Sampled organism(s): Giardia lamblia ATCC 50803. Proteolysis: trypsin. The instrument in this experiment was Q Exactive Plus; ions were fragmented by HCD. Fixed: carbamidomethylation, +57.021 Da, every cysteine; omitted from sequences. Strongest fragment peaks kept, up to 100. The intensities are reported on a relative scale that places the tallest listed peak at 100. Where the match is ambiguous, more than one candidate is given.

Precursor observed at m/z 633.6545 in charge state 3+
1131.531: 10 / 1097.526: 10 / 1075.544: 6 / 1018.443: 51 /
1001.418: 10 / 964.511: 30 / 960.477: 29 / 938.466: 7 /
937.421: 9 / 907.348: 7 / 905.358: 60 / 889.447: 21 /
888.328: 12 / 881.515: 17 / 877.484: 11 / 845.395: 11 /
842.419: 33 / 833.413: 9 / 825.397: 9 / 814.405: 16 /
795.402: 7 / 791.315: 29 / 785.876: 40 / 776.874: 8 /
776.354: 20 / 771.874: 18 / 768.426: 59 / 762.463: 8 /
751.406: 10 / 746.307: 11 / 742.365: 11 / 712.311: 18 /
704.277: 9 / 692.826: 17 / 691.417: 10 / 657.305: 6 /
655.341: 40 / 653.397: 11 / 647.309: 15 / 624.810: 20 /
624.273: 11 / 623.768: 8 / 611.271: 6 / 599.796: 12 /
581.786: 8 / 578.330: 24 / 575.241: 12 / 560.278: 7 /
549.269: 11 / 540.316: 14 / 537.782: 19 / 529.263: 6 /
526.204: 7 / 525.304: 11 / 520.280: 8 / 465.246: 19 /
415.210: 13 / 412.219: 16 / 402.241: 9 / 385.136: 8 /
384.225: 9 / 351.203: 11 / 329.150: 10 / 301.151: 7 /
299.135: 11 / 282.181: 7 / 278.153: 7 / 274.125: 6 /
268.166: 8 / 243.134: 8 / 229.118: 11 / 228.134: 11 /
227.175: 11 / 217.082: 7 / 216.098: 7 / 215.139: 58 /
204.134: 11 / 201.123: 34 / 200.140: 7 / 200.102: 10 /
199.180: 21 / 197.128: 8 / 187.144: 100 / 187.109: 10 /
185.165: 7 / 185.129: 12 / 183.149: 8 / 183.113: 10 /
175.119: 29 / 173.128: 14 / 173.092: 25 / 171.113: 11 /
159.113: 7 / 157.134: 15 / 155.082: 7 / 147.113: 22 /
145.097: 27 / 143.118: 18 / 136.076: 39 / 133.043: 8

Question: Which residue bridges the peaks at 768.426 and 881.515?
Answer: That is a gap of 113.089, so it matches leucine or isoleucine (L/I) (residue mass 113.084).

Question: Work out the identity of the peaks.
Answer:
147.11 → y1 +K
278.15 → y2 +M
415.21 → y3 +H
575.24 → y4 +C
791.32 → y6 +SE
905.36 → y7 +N
1018.44 → y8 +L
1131.53 → y9 +L
771.87 → y13(2+)
229.12 → b2 +DL
655.34 → b6
768.43 → b7 +L
881.52 → b8 +L
888.33 → y7-NH3
1001.42 → y8-NH3
751.41 → b7-NH3
201.12 → a2
299.14 → internal PSN
412.22 → internal PSNL
525.30 → internal PSNLL
133.04 → immonium C(cam)

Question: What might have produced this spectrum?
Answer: DLKPSNLLLNSECHMK 0.99

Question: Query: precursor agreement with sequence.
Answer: Theoretical m/z = 633.6536, thus error = +1.4 ppm.

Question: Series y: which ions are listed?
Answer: y1, y2, y3, y4, y6, y7, y8, y9 and y13.

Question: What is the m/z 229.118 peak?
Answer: m/z 229.118 is due to b2, that is, the first 2 residues (DL), charge 1+.